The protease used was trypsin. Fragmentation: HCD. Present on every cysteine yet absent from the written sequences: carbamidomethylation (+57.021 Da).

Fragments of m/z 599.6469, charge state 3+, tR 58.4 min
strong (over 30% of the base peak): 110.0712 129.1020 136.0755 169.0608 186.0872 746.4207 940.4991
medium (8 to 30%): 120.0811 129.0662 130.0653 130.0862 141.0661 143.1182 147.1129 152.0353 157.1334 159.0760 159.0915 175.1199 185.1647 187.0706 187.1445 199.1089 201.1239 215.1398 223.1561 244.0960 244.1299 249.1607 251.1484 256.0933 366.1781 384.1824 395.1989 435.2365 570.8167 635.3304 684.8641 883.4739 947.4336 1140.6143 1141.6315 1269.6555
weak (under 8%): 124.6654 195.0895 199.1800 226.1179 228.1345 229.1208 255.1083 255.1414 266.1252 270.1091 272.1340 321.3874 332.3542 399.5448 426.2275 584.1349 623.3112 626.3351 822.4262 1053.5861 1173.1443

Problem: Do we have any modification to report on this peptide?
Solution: Negative.

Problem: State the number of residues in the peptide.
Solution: Number of residues: 17.

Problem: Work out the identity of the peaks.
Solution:
y6: 746.42
Imm-Y: 136.08
Imm-H: 110.07
b2: 186.09
y8: 940.50
b2-NH3: 169.06
y1: 175.12
y7: 883.47
internal-SGV: 244.13
y3: 435.24
y12++: 684.86
internal-TL-CO: 187.14
y11++: 635.33
internal-SI: 201.12
y11: 1269.66
y10++: 570.82
y10: 1140.61
internal-PT: 199.11
b3-NH3: 256.09
internal-TL: 215.14
y9: 1053.59
b3-H2O: 255.11
internal-GH: 195.09
internal-SGV-H2O: 226.12
y11-H2O++: 626.34

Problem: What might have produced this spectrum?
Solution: GQSGVVESIGHPTLPYR
Confidence: near certain, 99%

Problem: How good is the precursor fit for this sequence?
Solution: A theoretical m/z of 599.6478 puts the error at -1.6 ppm.

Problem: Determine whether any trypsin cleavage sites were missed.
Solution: There are none.